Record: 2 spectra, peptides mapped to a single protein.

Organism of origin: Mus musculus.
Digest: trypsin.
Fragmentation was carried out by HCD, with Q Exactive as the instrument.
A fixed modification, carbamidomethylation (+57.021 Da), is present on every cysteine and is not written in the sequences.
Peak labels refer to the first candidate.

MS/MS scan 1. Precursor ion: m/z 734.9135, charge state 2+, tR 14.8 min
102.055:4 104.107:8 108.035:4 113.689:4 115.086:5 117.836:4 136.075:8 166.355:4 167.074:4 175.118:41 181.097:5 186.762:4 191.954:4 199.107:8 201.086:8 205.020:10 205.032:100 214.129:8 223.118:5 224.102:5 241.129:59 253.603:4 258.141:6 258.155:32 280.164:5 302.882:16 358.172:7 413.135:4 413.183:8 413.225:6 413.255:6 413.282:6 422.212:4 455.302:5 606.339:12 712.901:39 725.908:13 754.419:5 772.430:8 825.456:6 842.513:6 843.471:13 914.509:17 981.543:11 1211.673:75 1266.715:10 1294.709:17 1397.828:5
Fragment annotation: y1 +R (175.118), y8 (772.430), y9 +A (843.471), y10 +A (914.509), y13 +PTV (1211.673), y13++ (606.339), b2 +TR (258.155), b8 (754.419), b9 +A (825.456), b11 +VG (981.543), b14 +LAQ(deam) (1294.709), y3-NH3 (358.172), b2-NH3 (241.129), a14 (1266.715), precursor-H2O++ (725.908), int(PT-H2O) (181.097), int(PT) (199.107), int(AQ(deam)) (201.086)
Match: TRPTVAAGAVGLAQ(deam)R
How sure: almost certain

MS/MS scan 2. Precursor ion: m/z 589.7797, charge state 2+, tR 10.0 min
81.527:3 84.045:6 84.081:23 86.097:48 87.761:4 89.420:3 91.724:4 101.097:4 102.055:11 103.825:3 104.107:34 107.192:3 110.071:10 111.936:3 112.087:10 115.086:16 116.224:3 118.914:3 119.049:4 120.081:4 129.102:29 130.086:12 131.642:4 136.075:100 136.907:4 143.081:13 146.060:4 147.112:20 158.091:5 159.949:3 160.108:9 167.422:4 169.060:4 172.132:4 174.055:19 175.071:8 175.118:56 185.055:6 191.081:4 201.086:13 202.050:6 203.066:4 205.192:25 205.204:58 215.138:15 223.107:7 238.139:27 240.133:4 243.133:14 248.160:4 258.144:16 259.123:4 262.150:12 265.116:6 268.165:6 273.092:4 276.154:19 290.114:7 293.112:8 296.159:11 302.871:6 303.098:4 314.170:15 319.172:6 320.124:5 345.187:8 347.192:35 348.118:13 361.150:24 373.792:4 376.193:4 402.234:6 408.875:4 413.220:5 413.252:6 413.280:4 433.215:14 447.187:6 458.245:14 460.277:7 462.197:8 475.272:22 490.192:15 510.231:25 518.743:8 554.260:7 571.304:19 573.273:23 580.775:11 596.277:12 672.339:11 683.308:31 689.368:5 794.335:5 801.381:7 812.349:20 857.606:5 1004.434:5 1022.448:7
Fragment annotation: y1 +R (175.118), y4 +SGR (475.272), y6 +VD (689.368), y6++ (345.187), y8++ +W(diox)E (518.743), y9++ +A (554.260), b2 +AA (143.081), b3 +W(diox) (361.150), b4 +E (490.192), b9 (1004.434), y1-NH3 (158.091), y4-NH3 (458.245), y5-NH3 (573.273), y6-NH3 (672.339), y7-NH3 (801.381), y8-NH3++ (510.231), a2 (115.086), a4 (462.197), precursor-H2O++ (580.775), int(W(diox)EV) (447.187), imm. E-H2O (84.045), imm. E (102.055), imm. R-NH3 (112.087)
Match: AAW(diox)EVDSGRR
How sure: highly likely

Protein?
Medium-chain specific acyl-CoA dehydrogenase, mitochondrial (Acadm, P45952).

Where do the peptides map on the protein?
TRPTVAAGAVGLAQR (280-294), AAWEVDSGRR (340-349).

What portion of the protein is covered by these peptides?
covered=25; length=421 residues; coverage=6%